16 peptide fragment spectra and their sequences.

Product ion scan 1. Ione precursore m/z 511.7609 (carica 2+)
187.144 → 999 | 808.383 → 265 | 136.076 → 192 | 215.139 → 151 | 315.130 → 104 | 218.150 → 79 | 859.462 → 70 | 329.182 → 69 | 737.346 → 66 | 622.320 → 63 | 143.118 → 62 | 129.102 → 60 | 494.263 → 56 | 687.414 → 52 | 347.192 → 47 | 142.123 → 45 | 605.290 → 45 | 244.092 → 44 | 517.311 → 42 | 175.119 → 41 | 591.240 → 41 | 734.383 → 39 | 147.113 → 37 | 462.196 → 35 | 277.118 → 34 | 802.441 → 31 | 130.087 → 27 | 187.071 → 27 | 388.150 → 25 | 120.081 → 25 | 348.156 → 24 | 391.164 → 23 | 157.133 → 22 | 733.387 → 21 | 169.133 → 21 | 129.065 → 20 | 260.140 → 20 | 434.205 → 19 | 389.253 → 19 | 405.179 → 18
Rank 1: TLADQFEAK 99%
Ions assigned: {"a2": 187.144, "y7": 808.383, "b2": 215.139, "int. ADQ": 315.130, "y2": 218.150, "y3-H2O": 329.182, "y6": 737.346, "y5": 622.320, "y1-H2O": 129.102, "y4": 494.263, "y3": 347.192, "y5-NH3": 605.290, "int. DQ": 244.092, "y1": 147.113, "int. ADQF": 462.196, "int. FE": 277.118, "y1-NH3": 130.087, "int. AD": 187.071, "F immonium": 120.081, "int. FEA": 348.156, "int. DQF": 391.164, "int. QFE": 405.179}

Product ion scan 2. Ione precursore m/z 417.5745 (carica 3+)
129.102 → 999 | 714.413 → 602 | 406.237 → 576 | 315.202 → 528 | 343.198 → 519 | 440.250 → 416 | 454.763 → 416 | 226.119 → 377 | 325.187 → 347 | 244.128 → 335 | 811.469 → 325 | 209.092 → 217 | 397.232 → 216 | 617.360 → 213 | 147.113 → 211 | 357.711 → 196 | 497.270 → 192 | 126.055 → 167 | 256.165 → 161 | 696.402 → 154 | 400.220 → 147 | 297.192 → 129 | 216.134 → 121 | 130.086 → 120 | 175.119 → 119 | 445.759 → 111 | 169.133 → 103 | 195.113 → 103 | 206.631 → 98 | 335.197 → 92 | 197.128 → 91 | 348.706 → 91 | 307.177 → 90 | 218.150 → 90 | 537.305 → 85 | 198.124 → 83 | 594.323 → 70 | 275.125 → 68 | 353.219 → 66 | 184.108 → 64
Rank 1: DKVPPPSSKPAK 99%
Ions assigned: {"y1-H2O": 129.102, "y7": 714.413, "y8++": 406.237, "y3": 315.202, "b3": 343.198, "b4": 440.250, "y9++": 454.763, "b2-H2O": 226.119, "b3-H2O": 325.187, "b2": 244.128, "y8": 811.469, "y8-H2O++": 397.232, "y6": 617.360, "y1": 147.113, "y7++": 357.711, "int. PPSSK": 497.270, "y7-H2O": 696.402, "int. PSSK": 400.220, "y3-H2O": 297.192, "a2": 216.134, "y1-NH3": 130.086, "y9-H2O++": 445.759, "int. VP-CO": 169.133, "int. PP": 195.113, "int. VP": 197.128, "y7-H2O++": 348.706, "y2": 218.150, "b5": 537.305, "int. PPPSSK": 594.323}

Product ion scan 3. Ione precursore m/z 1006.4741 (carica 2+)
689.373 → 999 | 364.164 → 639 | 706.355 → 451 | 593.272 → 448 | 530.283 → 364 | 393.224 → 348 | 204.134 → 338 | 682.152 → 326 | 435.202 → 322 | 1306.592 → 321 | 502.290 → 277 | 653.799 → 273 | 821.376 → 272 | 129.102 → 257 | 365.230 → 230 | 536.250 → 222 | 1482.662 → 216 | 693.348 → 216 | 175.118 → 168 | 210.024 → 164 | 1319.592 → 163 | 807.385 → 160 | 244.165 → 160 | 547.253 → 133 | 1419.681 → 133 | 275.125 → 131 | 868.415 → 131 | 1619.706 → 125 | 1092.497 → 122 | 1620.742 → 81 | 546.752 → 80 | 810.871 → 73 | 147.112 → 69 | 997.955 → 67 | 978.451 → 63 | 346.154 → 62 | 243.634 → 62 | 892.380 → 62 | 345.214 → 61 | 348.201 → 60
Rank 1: VGVHHYNGNNVDLGTAC(cam)GK 99%
Ions assigned: {"y3": 364.164, "y7": 706.355, "y6": 593.272, "b5": 530.283, "b4": 393.224, "y2": 204.134, "y4": 435.202, "b12": 1306.592, "a5": 502.290, "b12++": 653.799, "y8": 821.376, "a2": 129.102, "a4": 365.230, "y5": 536.250, "y14": 1482.662, "b6": 693.348, "y13": 1319.592, "b7": 807.385, "b13": 1419.681, "int. HH": 275.125, "b10": 1092.497, "b10++": 546.752, "y1": 147.112, "prec-NH3++": 997.955, "b9": 978.451, "y3-H2O": 346.154}

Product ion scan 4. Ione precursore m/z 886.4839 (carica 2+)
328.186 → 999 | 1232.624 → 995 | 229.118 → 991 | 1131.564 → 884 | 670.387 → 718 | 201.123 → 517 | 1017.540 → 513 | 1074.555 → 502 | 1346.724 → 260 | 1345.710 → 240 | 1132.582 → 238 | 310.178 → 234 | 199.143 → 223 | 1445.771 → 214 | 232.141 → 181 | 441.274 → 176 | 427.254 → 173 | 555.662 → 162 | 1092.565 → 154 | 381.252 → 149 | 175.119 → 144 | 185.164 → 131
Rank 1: EVVVLTGGPSYPVELGR 99%
Ions assigned: {"b3": 328.186, "y12": 1232.624, "b2": 229.118, "y6": 670.387, "a2": 201.123, "y9": 1017.540, "y10": 1074.555, "y13 M+1": 1346.724, "y13": 1345.710, "b3-H2O": 310.178, "int. VV": 199.143, "y2": 232.141, "b4": 427.254, "y1": 175.119}

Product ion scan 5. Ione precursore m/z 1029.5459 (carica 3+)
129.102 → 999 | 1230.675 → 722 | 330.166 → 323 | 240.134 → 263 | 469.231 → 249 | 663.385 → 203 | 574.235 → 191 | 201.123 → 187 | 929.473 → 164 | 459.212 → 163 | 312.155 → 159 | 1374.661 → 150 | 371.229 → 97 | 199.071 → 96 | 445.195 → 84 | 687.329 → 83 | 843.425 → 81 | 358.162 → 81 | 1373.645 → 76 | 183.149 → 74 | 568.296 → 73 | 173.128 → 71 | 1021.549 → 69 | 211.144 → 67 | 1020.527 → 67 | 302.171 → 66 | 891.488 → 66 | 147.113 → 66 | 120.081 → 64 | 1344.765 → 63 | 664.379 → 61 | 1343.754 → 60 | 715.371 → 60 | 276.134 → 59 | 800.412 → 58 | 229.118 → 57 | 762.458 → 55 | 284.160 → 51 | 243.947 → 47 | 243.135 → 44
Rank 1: (ac)-SSLEDIKNETVDLEKIPIEEVFQQLK 99%
Ions assigned: {"y1-H2O": 129.102, "y10": 1230.675, "b3": 330.166, "int. PIEE": 469.231, "y5": 663.385, "b5": 574.235, "int. SL": 201.123, "b8": 929.473, "b4": 459.212, "b3-H2O": 312.155, "y3-NH3": 371.229, "b2-H2O": 199.071, "int. SLED": 445.195, "b6": 687.329, "int. LED": 358.162, "b12": 1373.645, "int. IP-CO": 183.149, "int. PIEEV": 568.296, "int. SL-CO": 173.128, "int. IP": 211.144, "y8": 1020.527, "a3": 302.171, "y7": 891.488, "y1": 147.113, "F immonium": 120.081, "y11 M+1": 1344.765, "y11": 1343.754, "int. PIEEVF": 715.371, "int. FQ": 276.134, "int. DI": 229.118, "y6": 762.458, "int. LE": 243.135}

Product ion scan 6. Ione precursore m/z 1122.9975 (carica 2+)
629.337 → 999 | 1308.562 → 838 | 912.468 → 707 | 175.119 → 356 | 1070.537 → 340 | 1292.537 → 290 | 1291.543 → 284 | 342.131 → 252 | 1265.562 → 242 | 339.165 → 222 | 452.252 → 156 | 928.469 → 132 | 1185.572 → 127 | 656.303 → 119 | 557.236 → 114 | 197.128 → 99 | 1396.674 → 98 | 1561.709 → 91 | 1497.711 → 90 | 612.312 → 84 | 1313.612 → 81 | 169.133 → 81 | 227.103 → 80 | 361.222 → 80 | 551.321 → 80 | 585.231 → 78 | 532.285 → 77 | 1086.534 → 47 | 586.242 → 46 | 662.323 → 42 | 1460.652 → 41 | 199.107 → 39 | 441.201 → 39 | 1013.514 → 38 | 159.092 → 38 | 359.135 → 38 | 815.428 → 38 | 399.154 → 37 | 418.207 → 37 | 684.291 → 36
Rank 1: VPEDGWTM(ox)QDGTPWPGNSVR 99%
Ions assigned: {"y6": 629.337, "y8": 912.468, "y1": 175.119, "y10": 1070.537, "int. PED": 342.131, "y11": 1185.572, "a6": 656.303, "b2": 197.128, "y14": 1561.709, "y14-CH4SO": 1497.711, "y6-NH3": 612.312, "y12": 1313.612, "a2": 169.133, "int. PE": 227.103, "y3": 361.222, "int. PEDGW": 585.231, "y5": 532.285, "y13": 1460.652, "int. TP": 199.107, "b4": 441.201, "y9": 1013.514, "W immonium": 159.092, "int. DGW": 359.135, "y7": 815.428, "int. PEDG": 399.154, "b6": 684.291}

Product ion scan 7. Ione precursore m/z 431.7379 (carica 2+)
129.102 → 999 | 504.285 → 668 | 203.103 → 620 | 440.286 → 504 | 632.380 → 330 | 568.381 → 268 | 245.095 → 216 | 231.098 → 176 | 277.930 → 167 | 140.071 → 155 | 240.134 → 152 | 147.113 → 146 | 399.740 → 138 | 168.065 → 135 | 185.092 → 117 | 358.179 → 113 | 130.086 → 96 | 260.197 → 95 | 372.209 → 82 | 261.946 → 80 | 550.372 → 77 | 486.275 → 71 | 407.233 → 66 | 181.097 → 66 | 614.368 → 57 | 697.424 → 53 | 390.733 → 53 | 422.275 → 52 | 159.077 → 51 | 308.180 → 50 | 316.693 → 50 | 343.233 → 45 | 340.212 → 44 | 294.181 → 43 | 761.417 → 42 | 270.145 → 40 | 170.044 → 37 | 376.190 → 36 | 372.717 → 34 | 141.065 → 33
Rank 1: TEKPM(ox)LK 99%
Ions assigned: {"y1-H2O": 129.102, "y4": 504.285, "a2": 203.103, "y4-CH4SO": 440.286, "y5": 632.380, "y5-CH4SO": 568.381, "b2": 231.098, "y1": 147.113, "prec-CH4SO++": 399.740, "int. PM(ox)L": 358.179, "y1-NH3": 130.086, "y2": 260.197, "y6-H2O++": 372.209, "y4-H2O": 486.275, "y3": 407.233, "y6-CH4SO": 697.424, "y5-NH3++": 308.180, "y5++": 316.693, "y3-CH4SO": 343.233, "y6": 761.417}

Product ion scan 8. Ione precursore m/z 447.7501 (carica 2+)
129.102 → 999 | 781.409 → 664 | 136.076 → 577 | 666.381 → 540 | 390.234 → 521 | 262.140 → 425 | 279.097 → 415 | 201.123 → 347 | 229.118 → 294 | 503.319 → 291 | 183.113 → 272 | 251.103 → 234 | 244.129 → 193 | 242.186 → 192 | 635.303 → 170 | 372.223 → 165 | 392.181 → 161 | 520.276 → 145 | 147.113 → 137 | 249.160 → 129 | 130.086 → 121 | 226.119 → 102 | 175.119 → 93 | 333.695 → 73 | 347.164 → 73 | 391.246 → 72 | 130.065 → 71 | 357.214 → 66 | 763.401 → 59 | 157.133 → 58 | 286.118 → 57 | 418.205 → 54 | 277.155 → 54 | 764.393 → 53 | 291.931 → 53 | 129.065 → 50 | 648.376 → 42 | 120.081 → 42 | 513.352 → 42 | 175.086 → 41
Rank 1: IDYLKDK 99%
Ions assigned: {"y1-H2O": 129.102, "y6": 781.409, "Y immonium": 136.076, "y5": 666.381, "y3": 390.234, "y2": 262.140, "int. DY": 279.097, "a2": 201.123, "b2": 229.118, "y4": 503.319, "int. DY-CO": 251.103, "y2-H2O": 244.129, "int. LK": 242.186, "y3-H2O": 372.223, "b3": 392.181, "int. DYLK": 520.276, "y1": 147.113, "int. YL-CO": 249.160, "y1-NH3": 130.086, "y5++": 333.695, "int. LKD": 357.214, "y6-H2O": 763.401, "int. YL": 277.155, "y5-H2O": 648.376}

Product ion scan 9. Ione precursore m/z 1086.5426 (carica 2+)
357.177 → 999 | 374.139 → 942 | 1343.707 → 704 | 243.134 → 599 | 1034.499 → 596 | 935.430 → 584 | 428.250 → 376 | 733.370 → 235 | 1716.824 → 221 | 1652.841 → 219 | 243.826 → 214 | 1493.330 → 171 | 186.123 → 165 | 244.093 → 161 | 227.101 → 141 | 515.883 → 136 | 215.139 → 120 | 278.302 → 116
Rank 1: IENVPEM(ox)PLVVSDSAEAVEK 90%
Ions assigned: {"b3": 357.177, "int. PEM(ox)": 374.139, "y13": 1343.707, "b2": 243.134, "y10": 1034.499, "y9": 935.430, "y4-H2O": 428.250, "y7": 733.370, "y16": 1716.824, "y16-CH4SO": 1652.841, "int. EN": 244.093, "int. PE": 227.101, "a2": 215.139}

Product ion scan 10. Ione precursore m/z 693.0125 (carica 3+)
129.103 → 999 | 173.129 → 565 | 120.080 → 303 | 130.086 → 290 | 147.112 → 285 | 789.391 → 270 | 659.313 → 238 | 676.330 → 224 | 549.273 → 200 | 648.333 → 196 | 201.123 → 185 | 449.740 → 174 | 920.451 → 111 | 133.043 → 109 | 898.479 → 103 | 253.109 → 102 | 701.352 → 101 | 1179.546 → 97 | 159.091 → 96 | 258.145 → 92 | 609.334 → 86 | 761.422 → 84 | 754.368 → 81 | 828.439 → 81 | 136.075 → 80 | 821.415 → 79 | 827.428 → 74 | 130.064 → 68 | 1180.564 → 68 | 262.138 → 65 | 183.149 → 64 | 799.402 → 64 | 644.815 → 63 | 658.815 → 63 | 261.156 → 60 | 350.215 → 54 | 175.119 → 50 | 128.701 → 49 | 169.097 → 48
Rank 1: KGVDEFPFC(cam)VHLVSWEK 90%
Ions assigned: {"y1-H2O": 129.103, "F immonium": 120.080, "y1-NH3": 130.086, "y1": 147.112, "b6-NH3": 659.313, "b6": 676.330, "y4": 549.273, "y5": 648.333, "y7++": 449.740, "b8": 920.451, "C(cam) immonium": 133.043, "y7": 898.479, "y11++": 701.352, "b10": 1179.546, "W immonium": 159.091, "y2-H2O": 258.145, "y6": 761.422, "int. PFC(cam)VHL": 754.368, "b14-H2O++": 799.402, "b11++": 658.815, "b2-NH3": 169.097}

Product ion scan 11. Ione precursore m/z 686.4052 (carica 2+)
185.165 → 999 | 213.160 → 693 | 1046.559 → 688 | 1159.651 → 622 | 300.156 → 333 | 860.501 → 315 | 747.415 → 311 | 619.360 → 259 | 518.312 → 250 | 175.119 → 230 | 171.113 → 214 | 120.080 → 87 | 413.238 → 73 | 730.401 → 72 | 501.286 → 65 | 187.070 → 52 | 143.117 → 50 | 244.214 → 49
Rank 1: LVLGELQTPFVR 99%
Ions assigned: {"a2": 185.165, "b2": 213.160, "y9": 1046.559, "y10": 1159.651, "int. LGE": 300.156, "y7": 860.501, "y6": 747.415, "y5": 619.360, "y4": 518.312, "y1": 175.119, "int. LG": 171.113, "F immonium": 120.080, "int. LGEL": 413.238, "y4-NH3": 501.286, "int. GE": 187.070, "int. LG-CO": 143.117}

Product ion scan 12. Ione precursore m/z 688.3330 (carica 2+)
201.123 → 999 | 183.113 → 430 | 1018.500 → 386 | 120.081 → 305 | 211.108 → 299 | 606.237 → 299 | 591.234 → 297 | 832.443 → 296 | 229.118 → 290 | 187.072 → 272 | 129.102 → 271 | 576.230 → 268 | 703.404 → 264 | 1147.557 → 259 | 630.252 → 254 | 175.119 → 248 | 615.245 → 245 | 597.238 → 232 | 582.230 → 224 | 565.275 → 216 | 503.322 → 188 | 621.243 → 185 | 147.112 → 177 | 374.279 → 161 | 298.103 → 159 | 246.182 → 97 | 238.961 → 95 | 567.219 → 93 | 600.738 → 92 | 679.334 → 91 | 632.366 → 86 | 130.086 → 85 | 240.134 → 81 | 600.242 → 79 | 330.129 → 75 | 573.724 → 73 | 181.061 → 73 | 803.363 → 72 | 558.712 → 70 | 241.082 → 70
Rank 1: EVEGEEAEEKVK 99%
Ions assigned: {"a2": 201.123, "y9": 1018.500, "b2-H2O": 211.108, "y7": 832.443, "b2": 229.118, "int. EG": 187.072, "y1-H2O": 129.102, "y6": 703.404, "y10": 1147.557, "y10-H2O++": 565.275, "y4": 503.322, "y1": 147.112, "y3": 374.279, "y2": 246.182, "prec-H2O++": 679.334, "y5": 632.366, "y1-NH3": 130.086, "int. EEA": 330.129}

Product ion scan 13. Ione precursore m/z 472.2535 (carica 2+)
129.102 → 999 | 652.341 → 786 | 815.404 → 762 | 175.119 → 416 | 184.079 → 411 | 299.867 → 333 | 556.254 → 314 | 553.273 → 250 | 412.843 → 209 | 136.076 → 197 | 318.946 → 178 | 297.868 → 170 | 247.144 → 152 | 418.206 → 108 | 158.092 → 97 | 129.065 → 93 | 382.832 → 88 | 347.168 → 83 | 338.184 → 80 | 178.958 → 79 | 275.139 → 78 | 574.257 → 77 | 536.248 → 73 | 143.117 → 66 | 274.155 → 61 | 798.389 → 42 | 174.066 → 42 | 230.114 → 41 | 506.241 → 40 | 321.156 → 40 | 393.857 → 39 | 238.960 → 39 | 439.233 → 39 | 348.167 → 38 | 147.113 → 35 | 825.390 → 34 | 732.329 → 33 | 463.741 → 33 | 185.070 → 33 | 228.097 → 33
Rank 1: KYVNTYR 99%
Ions assigned: {"y5": 652.341, "y6": 815.404, "y1": 175.119, "y4": 553.273, "Y immonium": 136.076, "y1-NH3": 158.092, "y2": 338.184, "b2-NH3": 275.139, "y4-NH3": 536.248, "b2-H2O": 274.155, "y2-NH3": 321.156, "y3": 439.233, "prec-NH3++": 463.741}

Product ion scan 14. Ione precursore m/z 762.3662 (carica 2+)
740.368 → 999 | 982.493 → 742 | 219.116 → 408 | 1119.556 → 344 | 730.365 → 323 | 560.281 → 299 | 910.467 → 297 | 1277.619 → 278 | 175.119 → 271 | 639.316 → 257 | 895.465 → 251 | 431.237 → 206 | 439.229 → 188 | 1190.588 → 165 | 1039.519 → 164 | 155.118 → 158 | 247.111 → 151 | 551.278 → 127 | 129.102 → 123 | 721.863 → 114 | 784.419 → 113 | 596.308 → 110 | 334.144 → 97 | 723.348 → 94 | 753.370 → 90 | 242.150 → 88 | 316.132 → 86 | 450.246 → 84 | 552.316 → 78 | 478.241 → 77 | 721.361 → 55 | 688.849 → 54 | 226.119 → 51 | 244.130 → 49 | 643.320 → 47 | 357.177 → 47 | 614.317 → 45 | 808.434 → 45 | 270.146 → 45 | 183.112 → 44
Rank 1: M(ox)VSAHSSQQIYTR 99%
Ions assigned: {"y8": 982.493, "a2": 219.116, "y9": 1119.556, "prec-CH4SO++": 730.365, "y9++": 560.281, "y11": 1277.619, "y1": 175.119, "y11++": 639.316, "y7": 895.465, "y3": 439.229, "y10": 1190.588, "b2": 247.111, "y9-H2O++": 551.278, "b3": 334.144, "prec-H2O++": 753.370, "int. QI": 242.150, "b3-H2O": 316.132, "y4": 552.316, "b5-CH4SO": 478.241, "y12++": 688.849, "y6": 808.434, "b3-CH4SO": 270.146, "b2-CH4SO": 183.112}

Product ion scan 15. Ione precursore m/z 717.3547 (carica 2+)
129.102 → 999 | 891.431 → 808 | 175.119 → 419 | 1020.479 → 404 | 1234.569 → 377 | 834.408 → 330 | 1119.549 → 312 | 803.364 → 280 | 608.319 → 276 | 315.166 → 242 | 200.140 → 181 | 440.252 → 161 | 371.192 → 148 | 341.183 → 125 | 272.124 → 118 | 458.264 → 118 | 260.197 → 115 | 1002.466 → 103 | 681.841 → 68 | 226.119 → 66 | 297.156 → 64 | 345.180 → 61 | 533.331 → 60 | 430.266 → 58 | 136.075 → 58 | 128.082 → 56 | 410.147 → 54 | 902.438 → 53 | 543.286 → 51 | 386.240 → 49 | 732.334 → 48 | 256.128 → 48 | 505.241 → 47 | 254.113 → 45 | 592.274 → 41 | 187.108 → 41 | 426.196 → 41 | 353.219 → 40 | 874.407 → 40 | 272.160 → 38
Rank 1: AKDVEGPEGFQTR 99%
Ions assigned: {"y8": 891.431, "y1": 175.119, "y9": 1020.479, "y11": 1234.569, "y7": 834.408, "y10": 1119.549, "y5": 608.319, "b3": 315.166, "b2": 200.140, "y9-H2O": 1002.466, "y12++": 681.841, "b3-H2O": 297.156, "b5": 543.286, "y8-NH3": 874.407}

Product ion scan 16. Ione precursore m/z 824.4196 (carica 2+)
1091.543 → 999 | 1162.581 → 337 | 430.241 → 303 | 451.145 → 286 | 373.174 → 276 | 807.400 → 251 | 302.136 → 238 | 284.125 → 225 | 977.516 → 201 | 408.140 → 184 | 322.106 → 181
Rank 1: DSVALAGGPSYSIPTGR 90%
Ions assigned: {"y11": 1091.543, "y12": 1162.581, "y4": 430.241, "b4": 373.174, "b3": 302.136, "b3-H2O": 284.125, "y9": 977.516}

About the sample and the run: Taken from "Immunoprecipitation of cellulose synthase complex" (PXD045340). Sample from Arabidopsis thaliana. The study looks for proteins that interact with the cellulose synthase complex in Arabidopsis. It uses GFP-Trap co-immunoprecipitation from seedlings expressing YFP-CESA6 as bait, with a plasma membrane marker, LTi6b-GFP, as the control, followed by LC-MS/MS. Recorded for this sample: material: seedlings; genotype: expressing LTi6b-GFP; treatment: control bait LTi6b-GFP; time: 10 days old; extract: GFP-Trap immunoprecipitation, on-bead trypsin digest. Protein digestion was performed with trypsin. Instrument and fragmentation method: Q Exactive, HCD.